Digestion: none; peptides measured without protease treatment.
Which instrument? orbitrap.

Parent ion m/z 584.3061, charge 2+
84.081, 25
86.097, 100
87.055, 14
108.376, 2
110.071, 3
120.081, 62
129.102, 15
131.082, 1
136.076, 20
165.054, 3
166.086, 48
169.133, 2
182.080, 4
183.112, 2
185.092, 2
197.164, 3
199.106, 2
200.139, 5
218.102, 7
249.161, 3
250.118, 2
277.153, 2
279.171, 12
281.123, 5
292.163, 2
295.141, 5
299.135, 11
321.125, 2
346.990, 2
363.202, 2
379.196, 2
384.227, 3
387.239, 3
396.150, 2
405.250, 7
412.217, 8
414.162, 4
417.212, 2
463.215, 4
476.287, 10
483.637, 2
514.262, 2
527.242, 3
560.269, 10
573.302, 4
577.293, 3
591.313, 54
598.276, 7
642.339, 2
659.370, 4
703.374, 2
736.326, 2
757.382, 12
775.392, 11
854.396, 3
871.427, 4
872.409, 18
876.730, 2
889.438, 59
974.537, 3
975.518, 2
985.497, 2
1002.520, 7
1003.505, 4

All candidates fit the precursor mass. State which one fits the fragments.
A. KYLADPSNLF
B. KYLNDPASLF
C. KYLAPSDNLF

A, peptide KYLADPSNLF.

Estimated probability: 99%
Explained peaks: {"86.097": "imm. L/I", "120.081": "imm. F", "889.438": "b8", "591.313": "b5", "166.086": "y1", "84.081": "imm. K-NH3", "136.076": "imm. Y", "872.409": "b8-NH3", "87.055": "imm. N", "279.171": "y2", "757.382": "b7-H2O", "299.135": "internal-PSN", "775.392": "b7", "476.287": "b4", "560.269": "y5-NH3", "412.217": "internal-PSNL", "1002.520": "b9", "405.250": "b3", "281.123": "internal-PSN-H2O", "871.427": "b8-H2O", "463.215": "y4-NH3", "573.302": "b5-H2O", "414.162": "internal-DPSN", "577.293": "y5", "387.239": "b3-H2O", "249.161": "internal-YL-CO", "185.092": "internal-PS", "985.497": "b9-NH3", "292.163": "b2", "277.153": "internal-YL", "379.196": "b7-H2O(2+)"}